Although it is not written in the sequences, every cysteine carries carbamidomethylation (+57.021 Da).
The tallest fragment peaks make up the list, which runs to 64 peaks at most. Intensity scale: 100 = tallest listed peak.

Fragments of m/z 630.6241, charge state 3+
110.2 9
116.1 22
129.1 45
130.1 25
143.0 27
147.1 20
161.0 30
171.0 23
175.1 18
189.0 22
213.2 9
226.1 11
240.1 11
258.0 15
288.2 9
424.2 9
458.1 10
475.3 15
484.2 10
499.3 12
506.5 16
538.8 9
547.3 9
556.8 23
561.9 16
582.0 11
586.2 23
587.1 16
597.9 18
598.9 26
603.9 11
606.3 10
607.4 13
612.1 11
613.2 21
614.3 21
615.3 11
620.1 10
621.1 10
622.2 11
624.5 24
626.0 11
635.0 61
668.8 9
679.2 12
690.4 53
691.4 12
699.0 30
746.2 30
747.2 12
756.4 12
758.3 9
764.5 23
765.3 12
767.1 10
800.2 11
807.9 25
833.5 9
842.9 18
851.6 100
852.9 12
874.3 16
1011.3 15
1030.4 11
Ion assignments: y_1 +R 175.1 | y_3 +YH 475.3 | y_6 +N[+0.9840]GV 746.2 | y_7 +Q 874.3 | y_8 +H 1011.3 | y_8(2+) 506.5 | y_9(2+) +T 556.8 | y_10(2+) +V 606.3 | y_11(2+) +G 635.0 | y_12(2+) +Q 699.0 | y_13(2+) +M 764.5 | y_14(2+) +S 807.9 | y_15(2+) +S 851.6 | b_2 +ST 189.0 | b_6 622.2 | b_7 +G 679.2 | y_3-NH3 458.1 | b_2-H2O 171.0 | b_3-H2O 258.0 | a_2 161.0 | H immonium 110.2 | y_6 iso1 747.2
Candidate sequences:
1) STSSMQGVTHQN[+0.9840]GVYHR, 80%
2) none of these, 20%
Measured neutral mass: 1888.850 Da

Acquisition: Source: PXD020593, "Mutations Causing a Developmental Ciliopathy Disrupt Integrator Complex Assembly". Organisms in this study: Drosophila melanogaster and Homo sapiens. The digesting enzyme was trypsin. The data come from Orbitrap Fusion. Fragment masses are of low resolution, good to about 0.5 m/z.